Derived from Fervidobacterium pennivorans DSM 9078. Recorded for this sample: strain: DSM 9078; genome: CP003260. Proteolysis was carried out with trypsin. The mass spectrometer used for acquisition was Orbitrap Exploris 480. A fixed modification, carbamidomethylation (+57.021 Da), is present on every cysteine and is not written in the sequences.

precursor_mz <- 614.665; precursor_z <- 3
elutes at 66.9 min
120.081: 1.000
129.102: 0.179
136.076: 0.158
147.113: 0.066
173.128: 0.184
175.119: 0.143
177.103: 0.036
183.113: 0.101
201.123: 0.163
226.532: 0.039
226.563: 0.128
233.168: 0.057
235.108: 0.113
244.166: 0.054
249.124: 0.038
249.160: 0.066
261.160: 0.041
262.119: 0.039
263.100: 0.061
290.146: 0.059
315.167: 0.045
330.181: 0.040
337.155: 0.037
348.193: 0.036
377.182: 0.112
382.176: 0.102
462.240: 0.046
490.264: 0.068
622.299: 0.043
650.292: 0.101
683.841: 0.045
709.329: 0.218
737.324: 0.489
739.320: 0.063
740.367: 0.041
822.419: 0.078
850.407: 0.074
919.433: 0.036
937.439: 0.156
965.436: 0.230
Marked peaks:
imm F: 120.081
a2: 173.128
y1-H2O: 129.102
b2: 201.123
b2-H2O: 183.113
y1: 147.113
b3: 315.167
int(LSF-H2O): 330.181
int(LSF): 348.193
Best match: SLNMLSFKDGKVVFEK (confidence 0.60); or something unlisted (confidence 0.40)
Observed mass: 1840.973 Da